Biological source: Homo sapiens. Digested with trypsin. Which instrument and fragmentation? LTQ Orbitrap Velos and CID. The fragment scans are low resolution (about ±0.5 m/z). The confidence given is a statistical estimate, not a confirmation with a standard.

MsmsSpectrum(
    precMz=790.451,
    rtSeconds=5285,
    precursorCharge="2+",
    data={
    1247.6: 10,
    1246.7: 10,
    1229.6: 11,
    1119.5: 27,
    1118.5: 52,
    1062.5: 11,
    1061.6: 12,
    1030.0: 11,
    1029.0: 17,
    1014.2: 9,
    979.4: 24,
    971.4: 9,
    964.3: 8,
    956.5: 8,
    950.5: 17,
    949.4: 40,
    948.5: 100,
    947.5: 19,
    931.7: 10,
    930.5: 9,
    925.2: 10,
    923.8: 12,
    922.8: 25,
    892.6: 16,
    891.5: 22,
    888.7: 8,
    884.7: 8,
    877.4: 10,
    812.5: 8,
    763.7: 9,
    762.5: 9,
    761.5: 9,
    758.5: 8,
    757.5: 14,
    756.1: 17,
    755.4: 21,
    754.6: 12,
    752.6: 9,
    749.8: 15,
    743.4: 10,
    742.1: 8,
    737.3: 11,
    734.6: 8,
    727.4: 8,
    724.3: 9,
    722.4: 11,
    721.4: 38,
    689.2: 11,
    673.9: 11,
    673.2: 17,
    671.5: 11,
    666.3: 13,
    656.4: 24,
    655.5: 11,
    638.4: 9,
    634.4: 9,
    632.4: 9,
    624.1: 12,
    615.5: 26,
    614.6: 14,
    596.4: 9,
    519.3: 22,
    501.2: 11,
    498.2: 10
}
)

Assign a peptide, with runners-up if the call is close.
SFVQGLGVASDVVR(+10.01)K(+8.01)
How sure: very high
Alternatives: none found

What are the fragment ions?
634.4 y5
721.4 y6
891.5 y8
948.5 y9
1061.6 y10
1118.5 y11
1246.7 y12
624.1 y12^2
632.4 b6
930.5 y9-H2O
1229.6 y12-NH3
501.2 b5-H2O
519.3 y4 or b5
722.4 y6 isotope
892.6 y8 isotope
949.4 y9 isotope
1119.5 y11 isotope
1247.6 y12 isotope

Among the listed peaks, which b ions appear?
b6.

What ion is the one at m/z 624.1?
The ion observed at m/z 624.1 is y12^2. It represents the last 12 residues (QGLGVASDVVRK), charge 2+.

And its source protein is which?
Glypican-1 (GPC1, P35052), residues 222 to 236.